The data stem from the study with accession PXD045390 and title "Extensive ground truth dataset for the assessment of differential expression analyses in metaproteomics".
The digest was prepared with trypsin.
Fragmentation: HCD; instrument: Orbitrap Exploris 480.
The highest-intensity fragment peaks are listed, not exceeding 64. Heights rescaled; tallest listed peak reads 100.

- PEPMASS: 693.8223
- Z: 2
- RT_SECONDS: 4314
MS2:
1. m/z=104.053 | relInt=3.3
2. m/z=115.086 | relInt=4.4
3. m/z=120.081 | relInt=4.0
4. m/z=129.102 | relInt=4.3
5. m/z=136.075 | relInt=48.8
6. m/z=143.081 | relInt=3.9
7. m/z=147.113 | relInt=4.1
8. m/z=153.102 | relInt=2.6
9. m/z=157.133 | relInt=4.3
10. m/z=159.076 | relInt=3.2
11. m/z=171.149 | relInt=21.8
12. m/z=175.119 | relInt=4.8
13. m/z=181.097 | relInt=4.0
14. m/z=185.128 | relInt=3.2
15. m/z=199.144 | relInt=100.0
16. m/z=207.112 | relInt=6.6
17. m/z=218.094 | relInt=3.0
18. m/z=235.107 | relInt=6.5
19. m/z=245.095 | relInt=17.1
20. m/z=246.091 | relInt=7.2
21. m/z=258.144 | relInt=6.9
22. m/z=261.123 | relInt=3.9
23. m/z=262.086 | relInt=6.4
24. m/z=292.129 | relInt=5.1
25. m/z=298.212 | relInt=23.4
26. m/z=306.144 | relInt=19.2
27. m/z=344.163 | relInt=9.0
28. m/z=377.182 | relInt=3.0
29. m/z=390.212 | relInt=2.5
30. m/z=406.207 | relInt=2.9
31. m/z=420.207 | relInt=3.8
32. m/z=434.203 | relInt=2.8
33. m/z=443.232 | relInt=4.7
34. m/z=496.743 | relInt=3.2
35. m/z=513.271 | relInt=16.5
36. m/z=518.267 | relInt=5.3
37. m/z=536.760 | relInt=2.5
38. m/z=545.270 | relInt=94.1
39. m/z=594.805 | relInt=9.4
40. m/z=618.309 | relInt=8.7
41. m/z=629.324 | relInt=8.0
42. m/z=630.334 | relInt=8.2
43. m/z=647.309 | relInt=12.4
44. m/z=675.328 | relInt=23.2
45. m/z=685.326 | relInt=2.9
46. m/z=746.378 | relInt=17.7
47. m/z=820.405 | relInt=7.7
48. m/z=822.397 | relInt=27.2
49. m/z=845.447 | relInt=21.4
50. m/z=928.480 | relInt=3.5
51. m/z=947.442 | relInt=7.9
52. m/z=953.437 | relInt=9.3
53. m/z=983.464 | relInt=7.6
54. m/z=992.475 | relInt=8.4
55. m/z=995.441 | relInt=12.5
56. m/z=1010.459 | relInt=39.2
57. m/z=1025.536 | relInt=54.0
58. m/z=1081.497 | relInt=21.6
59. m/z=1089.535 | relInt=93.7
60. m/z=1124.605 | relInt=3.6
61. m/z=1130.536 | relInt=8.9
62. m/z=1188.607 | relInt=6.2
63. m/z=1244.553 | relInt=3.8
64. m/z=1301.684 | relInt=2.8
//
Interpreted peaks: imm Y (136.075) | y10 (1010.459) | y8 (822.397) | y7 (675.328) | y11 (1081.497) | b3 (306.144) | y9 (953.437) | y6 (618.309) | internal YAG (292.129) | a2 (115.086) | y1-H2O (129.102) | y1 (147.113) | imm F (120.081) | b2 (143.081) | y12 (1244.553) | y4 (420.207) | imm M (104.053) | b4 (377.182) | a5 (406.207) | b5 (434.203)
First choice: AAYAGMFGPTTGDK - 0.99
Modified residues: none
Molecular formula: C61H91N15O20S
Calculated monoisotopic mass: 1385.6286 Da
Mass error: +1.1 ppm
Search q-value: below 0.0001
Measured neutral mass: 1385.630 Da
Stretches of unproven order: P9-T10, T11-D13
Probably co-isolated: TGVFYTTDDIQK (2+, m/z 694.34): b2 (159.076) | b3 (258.144) | y7 (820.405) | y8 (983.464) | y9 (1130.536)